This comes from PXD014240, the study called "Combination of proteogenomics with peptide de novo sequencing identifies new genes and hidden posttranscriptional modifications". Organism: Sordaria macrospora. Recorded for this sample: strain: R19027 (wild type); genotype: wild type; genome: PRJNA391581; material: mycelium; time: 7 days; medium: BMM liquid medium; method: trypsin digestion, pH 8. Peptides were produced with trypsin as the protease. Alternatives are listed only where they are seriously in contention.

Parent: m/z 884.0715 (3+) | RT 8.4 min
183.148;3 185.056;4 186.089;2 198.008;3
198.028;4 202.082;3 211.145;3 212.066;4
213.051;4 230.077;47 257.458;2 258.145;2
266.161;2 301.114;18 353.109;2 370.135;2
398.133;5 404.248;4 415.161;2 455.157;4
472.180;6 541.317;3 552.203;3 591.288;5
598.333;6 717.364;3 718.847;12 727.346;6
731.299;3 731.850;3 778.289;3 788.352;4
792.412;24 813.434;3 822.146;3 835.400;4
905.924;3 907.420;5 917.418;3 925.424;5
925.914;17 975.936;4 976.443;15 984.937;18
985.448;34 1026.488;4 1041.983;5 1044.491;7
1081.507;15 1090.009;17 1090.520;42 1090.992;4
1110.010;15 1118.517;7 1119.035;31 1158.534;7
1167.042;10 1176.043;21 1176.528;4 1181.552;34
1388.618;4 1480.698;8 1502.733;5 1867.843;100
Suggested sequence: DNANGPLTGNTDALDHHDGHGHKEK (prob. 0.99)
Modified residues: none | Chemical formula: C108H164N38O41 | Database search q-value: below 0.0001 | Source protein: Uncharacterized protein (SMACR_05340, A0A8S8ZSR6) | Position in protein: 404-428 | Taxon: Sordaria macrospora | Precursor neutral mass: 2649.193 Da
Ions assigned: 183.148 int PL-CO, 186.089 int NA, 202.082 a(2), 211.145 int PL, 212.066 b(2)-H2O, 213.051 b(2)-NH3, 230.077 b(2), 258.145 y(2)-H2O, 266.161 int HK, 301.114 b(3), 398.133 b(4)-NH3, 404.248 y(3), 415.161 b(4), 455.157 b(5)-NH3, 472.180 b(5), 541.317 y(4), 552.203 b(6)-NH3, 591.288 y(10) 2+, 598.333 y(5), 731.850 y(13)-H2O 2+, 792.412 y(7), 905.924 y(16) 2+, 907.420 y(8), 925.424 y(17)-H2O 2+, 925.914 y(17)-NH3 2+, 975.936 y(18)-H2O 2+, 976.443 y(18)-NH3 2+, 984.937 y(18) 2+, 1026.488 y(9)-H2O, 1044.491 y(9), 1081.507 y(20)-NH3 2+, 1090.009 y(20) 2+, 1090.520 y(20) 2+ isotope, 1110.010 y(21)-NH3 2+, 1118.517 y(21) 2+, 1167.042 y(22)-NH3 2+, 1181.552 y(10), 1480.698 y(13), 1867.843 y(17)